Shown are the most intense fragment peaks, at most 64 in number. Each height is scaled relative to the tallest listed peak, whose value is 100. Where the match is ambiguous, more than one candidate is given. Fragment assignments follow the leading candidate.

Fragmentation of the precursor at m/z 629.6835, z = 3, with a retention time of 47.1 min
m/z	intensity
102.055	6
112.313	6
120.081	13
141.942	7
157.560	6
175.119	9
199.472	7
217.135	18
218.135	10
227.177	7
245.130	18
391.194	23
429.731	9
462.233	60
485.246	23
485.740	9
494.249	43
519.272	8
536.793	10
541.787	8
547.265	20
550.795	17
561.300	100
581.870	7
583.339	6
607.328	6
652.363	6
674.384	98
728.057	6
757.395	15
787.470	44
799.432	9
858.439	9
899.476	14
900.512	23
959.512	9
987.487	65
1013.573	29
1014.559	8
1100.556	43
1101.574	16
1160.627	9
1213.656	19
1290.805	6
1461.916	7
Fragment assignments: 102.055 is a(1), 120.081 is F immonium, 175.119 is y(1), 217.135 is FP-CO internal, 227.177 is LL internal, 245.130 is FP internal, 391.194 is y(3), 429.731 is b(7)²⁺, 462.233 is y(4), 485.246 is b(8)-H2O²⁺, 485.740 is b(8)-NH3²⁺, 494.249 is b(8)²⁺, 519.272 is a(4), 541.787 is b(9)-H2O²⁺, 547.265 is b(4), 550.795 is b(9)²⁺, 561.300 is y(5), 607.328 is b(10)²⁺, 674.384 is y(6), 757.395 is b(6), 787.470 is y(7), 858.439 is b(7), 987.487 is b(8), 1100.556 is b(9), 1213.656 is b(10)
Best match: ERNFPLTELLLVASER, 0.99
Calculated monoisotopic mass: 1886.0262 Da
Mass error: +1.3 ppm
Intensity explained: 77%
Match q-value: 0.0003
Neutral mass: 1886.029 Da
Specificity: one end was not made by the enzyme
Order not fixed by the main ion series: E1-F4, P5-L6, S14-E15

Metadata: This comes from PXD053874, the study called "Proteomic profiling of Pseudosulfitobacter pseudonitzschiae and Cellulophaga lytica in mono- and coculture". Species listed for the study: Cellulophaga lytica and Pseudosulfitobacter pseudonitzschiae. Sample details: material: cells from agar colonies; medium: RMAR agar (1.2% agar). The enzyme used for digestion was trypsin. Fragmentation: HCD; instrument: Orbitrap Exploris 480.